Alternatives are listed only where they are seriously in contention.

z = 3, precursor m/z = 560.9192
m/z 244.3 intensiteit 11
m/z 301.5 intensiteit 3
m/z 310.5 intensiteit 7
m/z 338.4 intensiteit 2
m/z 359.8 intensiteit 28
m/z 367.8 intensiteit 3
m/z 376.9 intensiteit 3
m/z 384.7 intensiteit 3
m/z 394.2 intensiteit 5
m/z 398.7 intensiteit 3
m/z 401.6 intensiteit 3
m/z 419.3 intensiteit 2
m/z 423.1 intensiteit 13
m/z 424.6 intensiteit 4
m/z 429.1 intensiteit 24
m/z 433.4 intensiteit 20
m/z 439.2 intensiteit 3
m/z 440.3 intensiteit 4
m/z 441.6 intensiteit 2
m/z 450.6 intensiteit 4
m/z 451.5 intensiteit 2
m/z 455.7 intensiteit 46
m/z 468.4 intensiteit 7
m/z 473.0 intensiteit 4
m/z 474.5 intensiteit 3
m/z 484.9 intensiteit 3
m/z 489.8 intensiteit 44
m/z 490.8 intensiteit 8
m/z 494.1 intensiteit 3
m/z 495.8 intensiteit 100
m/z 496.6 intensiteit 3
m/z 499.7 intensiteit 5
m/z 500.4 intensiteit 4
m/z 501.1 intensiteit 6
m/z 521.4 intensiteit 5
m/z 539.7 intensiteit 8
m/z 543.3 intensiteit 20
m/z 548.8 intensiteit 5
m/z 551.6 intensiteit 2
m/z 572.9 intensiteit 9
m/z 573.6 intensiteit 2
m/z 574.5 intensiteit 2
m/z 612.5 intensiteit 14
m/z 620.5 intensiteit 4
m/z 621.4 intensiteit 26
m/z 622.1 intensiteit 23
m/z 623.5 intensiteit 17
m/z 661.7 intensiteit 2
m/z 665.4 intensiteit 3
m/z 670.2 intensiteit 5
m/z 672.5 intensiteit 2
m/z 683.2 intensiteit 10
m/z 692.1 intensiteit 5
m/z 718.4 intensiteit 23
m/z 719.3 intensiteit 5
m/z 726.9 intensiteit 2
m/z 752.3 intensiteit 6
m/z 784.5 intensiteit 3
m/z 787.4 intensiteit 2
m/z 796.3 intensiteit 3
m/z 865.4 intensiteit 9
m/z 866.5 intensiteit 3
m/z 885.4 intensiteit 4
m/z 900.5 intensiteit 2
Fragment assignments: y2 = 244.3; y5 = 621.4; y6 = 718.4; y6++ = 359.8; y7 = 885.4; y8++ = 499.7; y10++ = 622.1; y11++ = 672.5; y13++ = 784.5; b4 = 439.2; b6 = 683.2; y6-H3PO4 = 620.5; y7-H3PO4 = 787.4; y8-H3PO4 = 900.5; y10-H3PO4++ = 572.9; y11-H3PO4++ = 623.5; b6-H2O = 665.4; b8-H3PO4 = 865.4; b8-H3PO4++ = 433.4; b8-H3PO4 iso1 = 866.5
Assignment: LSHTPM(+15.99)IS(+79.97)PPLS(+79.97)PK - firm
Mods: oxidation on M6, phosphorylation on S8 and phosphorylation on S12
Matched intensity: 34%
Bond coverage: 8 of 13
Measured neutral mass: 1679.736 Da
Residues whose order the peaks leave open: S2-H3, P5-M6, P10-S12, P13-K14

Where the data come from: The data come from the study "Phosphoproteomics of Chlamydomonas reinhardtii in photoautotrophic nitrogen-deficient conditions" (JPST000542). Phosphopeptide-enriched digests of Chlamydomonas cells analysed by LC-MS/MS on an LTQ Orbitrap. Sample details: organism: Chlamydomonas reinhardtii; material: cells; genotype: wild type; medium: photoautotrophic, nitrogen-deficient, air with 5% CO2. The proteins underwent trypsin digestion. Spectra from LTQ Orbitrap. Fragments were measured at unit resolution, so match them within 0.5 m/z.